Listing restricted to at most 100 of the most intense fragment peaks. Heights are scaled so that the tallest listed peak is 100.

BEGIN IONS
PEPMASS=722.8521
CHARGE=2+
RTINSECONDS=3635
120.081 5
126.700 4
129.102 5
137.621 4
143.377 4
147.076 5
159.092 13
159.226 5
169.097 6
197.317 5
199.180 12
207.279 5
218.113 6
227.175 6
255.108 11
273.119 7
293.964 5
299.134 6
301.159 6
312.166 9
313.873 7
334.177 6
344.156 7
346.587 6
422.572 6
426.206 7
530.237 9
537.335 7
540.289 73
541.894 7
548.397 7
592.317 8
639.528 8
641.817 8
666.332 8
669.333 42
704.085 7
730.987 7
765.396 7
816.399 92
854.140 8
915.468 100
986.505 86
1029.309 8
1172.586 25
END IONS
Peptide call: GSQWAVFEPNGPR
Chance of being right: 0.99
Molecular formula: C65H93N19O19
Monoisotopic mass: 1443.6895 Da
Precursor error: +0.1 ppm
Intensity explained: 71%
Backbone bonds with an ion: 6 of 12
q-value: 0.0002
Protein match: Phage tail protein (THSYN_15330, A0A2K8U9E4)
Observed mass: 1443.690 Da
Explained peaks: 120.08 (imm(F)), 159.09 (imm(W)), 255.11 (b3-H2O+), 273.12 (b3+), 312.17 (y3-NH3+), 426.21 (y4-NH3+), 530.24 (b5+), 540.29 (y5+), 641.82 (y11-H2O++), 669.33 (y6+), 816.40 (y7+), 915.47 (y8+), 986.51 (y9+), 1172.59 (y10+)

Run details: The sample material stems from Candidatus Thiodictyon syntrophicum str. Cad16. Sample details: strain: Cad16T; genome: GCA_002813775.1; material: cells from in situ dialysis bag culture; medium: autotrophic Pfennig's medium II; setting: Lake Cadagno chemocline, in situ. The protease here was trypsin. Precursors were fragmented using HCD; instrument: Q Exactive.